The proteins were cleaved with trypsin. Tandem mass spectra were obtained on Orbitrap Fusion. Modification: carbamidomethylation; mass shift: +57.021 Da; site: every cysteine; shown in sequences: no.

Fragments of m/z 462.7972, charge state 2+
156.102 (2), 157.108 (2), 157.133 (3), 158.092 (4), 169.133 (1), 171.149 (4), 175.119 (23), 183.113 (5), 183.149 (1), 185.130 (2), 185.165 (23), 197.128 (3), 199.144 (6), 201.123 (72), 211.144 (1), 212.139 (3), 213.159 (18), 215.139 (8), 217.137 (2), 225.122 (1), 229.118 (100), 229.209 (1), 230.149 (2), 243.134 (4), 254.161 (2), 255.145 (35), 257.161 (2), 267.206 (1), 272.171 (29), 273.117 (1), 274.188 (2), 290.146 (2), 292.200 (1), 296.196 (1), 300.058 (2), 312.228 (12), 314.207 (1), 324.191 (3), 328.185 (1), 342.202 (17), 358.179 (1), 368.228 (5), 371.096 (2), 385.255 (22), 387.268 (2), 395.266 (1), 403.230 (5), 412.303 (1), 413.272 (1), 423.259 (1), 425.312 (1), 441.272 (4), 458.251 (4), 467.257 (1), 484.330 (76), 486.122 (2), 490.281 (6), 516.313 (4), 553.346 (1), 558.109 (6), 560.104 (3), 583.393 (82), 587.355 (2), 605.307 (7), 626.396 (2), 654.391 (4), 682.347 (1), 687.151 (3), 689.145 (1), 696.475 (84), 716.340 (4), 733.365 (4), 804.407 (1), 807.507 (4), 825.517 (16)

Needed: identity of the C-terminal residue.
Arginine (R)

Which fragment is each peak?
* 157.108 = y(1)-H2O+
* 158.092 = y(1)-NH3+
* 171.149 = int VV-CO
* 175.119 = y(1)+
* 183.149 = int IP-CO
* 185.165 = int IV-CO
* 199.144 = int VV
* 201.123 = a(2)+
* 211.144 = int IP
* 213.159 = int IV
* 215.139 = int EI-CO
* 225.122 = int EI-H2O
* 229.118 = b(2)+
* 243.134 = int EI
* 254.161 = y(2)-H2O+
* 255.145 = y(2)-NH3+
* 272.171 = y(2)+
* 292.200 = y(5)++
* 312.228 = int IVV
* 314.207 = a(3)+
* 324.191 = b(3)-H2O+
* 342.202 = b(3)+
* 368.228 = y(3)-NH3+
* 385.255 = y(3)+
* 423.259 = b(4)-H2O+
* 425.312 = int IVVI
* 441.272 = b(4)+
* 583.393 = y(5)+
* 696.475 = y(6)+
* 807.507 = y(7)-H2O+
* 825.517 = y(7)+

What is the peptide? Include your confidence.
- VEIVVIPR: 99%

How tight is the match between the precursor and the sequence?
Theoretical m/z = 462.7975, thus error = -0.6 ppm.

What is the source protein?
OmpA domain protein (SPO3576, Q5LMI7, Ruegeria pomeroyi), residues 213 to 220.